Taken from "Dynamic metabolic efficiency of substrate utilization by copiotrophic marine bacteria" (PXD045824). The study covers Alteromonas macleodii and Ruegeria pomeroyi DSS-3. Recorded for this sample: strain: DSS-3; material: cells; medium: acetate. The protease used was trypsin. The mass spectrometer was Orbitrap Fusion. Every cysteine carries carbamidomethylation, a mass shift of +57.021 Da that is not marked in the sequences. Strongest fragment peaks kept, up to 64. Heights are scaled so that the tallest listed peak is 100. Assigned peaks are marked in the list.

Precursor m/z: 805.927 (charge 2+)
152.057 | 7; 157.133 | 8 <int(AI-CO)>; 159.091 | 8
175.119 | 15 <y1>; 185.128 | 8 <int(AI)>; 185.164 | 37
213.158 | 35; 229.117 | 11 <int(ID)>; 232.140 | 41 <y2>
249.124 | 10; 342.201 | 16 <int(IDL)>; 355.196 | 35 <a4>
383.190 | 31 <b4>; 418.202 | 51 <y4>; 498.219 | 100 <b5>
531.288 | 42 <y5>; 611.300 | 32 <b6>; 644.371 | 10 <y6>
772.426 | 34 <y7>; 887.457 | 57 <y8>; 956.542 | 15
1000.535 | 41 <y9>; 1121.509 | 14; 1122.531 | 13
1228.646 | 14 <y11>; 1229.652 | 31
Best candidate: [-17.0265]-QSAIDLLDQILGEGR (90%)
Protein's organism: Ruegeria pomeroyi
Measured neutral mass: 1609.839 Da
Residues the ladder does not order: Q1-I4, G12-E13